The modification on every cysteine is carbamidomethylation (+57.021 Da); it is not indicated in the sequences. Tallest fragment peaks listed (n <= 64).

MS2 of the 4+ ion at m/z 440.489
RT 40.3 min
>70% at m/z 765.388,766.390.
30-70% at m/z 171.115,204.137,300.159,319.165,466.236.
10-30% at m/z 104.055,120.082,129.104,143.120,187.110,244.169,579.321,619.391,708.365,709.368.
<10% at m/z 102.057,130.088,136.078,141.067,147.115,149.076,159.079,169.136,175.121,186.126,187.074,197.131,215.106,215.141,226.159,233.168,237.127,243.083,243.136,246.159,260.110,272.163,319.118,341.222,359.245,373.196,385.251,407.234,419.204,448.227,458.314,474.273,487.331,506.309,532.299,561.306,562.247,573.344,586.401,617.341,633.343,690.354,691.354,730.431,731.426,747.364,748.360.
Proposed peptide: FRDLTPEQQADVIAR
Conf.: 0.90
Modified residues: none; Formula: C76H123N23O25; Share of listed intensity explained: 8%; Cleavages seen: 7 of 14; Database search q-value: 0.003; Stretches of unproven order: F1-L4, P6-A10
Annotated peaks: {"immonium E": 102.06, "immonium F": 120.08, "y1": 175.12, "y2": 246.16, "y3": 359.25, "y4": 458.31, "b4": 532.30, "y5": 573.34, "b5": 633.34}

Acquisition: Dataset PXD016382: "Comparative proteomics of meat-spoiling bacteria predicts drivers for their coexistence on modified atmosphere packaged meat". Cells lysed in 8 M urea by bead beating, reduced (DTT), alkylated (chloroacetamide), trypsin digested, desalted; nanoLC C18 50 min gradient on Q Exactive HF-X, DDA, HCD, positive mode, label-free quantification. Recorded for this sample: material: bacterial cells; medium: meat simulation medium; time: exponential growth phase. Peptides were produced with trypsin as the protease. The mass spectrometer used was Q Exactive HF-X, with HCD as the fragmentation method.